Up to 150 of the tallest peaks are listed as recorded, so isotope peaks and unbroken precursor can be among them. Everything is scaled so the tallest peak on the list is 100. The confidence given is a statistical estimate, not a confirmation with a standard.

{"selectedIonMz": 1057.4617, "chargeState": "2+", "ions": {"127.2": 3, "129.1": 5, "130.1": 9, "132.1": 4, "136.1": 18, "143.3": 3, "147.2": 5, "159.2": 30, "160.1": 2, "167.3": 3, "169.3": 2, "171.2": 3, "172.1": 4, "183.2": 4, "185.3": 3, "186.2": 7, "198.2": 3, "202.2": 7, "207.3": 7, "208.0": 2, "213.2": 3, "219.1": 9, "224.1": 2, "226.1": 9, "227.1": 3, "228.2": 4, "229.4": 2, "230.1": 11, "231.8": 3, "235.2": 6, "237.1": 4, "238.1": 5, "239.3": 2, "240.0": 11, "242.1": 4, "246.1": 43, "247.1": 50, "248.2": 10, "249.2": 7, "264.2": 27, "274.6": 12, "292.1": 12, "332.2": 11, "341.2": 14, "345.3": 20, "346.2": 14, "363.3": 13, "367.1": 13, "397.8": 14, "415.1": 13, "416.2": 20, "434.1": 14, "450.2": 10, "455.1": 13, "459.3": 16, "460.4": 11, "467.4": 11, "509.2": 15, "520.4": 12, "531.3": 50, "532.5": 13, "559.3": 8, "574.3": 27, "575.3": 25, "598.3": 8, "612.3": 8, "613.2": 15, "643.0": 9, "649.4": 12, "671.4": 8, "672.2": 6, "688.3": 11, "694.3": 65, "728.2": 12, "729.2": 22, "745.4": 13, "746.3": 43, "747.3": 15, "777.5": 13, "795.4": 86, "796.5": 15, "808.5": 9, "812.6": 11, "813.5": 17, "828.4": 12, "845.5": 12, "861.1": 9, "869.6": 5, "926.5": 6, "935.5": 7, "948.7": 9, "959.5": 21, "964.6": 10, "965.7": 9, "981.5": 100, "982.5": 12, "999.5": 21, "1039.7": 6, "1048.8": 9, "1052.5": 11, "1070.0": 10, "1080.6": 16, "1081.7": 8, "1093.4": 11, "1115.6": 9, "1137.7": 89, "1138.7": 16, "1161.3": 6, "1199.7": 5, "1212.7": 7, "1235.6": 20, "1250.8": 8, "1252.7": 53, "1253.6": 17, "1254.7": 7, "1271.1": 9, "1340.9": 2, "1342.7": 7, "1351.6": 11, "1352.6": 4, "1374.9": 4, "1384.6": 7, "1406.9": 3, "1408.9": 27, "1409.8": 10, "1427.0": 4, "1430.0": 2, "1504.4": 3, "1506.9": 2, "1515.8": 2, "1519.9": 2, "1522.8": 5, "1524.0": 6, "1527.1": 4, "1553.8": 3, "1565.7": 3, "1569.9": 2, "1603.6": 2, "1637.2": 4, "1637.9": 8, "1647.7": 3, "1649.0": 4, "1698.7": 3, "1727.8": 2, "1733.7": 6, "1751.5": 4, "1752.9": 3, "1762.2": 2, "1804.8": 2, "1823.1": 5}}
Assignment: no reliable match

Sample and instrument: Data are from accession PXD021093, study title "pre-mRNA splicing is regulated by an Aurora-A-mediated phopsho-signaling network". Species sampled: Homo sapiens. Experimental condition: strain: U2OS; material: whole cell extract; treatment: paclitaxel (mitotic arrest); dose: 1 µg/ml; time: 18 h; extract: anti-GFP affinity purification, on-bead digest. Digestion was done with trypsin. Mass spectrometer used: Orbitrap Fusion. Fragment m/z values are accurate only to about 0.5.